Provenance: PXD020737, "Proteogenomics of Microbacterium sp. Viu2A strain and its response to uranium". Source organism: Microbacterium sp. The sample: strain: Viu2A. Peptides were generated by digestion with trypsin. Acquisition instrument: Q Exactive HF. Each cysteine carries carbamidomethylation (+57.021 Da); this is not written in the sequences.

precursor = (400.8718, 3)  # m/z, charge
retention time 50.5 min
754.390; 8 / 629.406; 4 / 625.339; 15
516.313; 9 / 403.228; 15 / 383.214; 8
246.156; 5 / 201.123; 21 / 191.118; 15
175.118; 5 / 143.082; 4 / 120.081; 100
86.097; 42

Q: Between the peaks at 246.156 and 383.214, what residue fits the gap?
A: Subtraction gives 137.058, which matches the residue mass of histidine (H) (137.059).

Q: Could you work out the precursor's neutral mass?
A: Mass (neutral) 1199.594 Da, computed as (m/z − 1.00728) × 3.

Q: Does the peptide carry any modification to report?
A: The answer is no.

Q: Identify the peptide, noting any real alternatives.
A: FADLELEHAR (0.99)

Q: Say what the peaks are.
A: imm. F (120.081), imm. L/I (86.097), y5 (625.339), a2 (191.118), y3 (383.214), y6 (754.390), y1 (175.118), y2 (246.156)

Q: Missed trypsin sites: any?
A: No, none.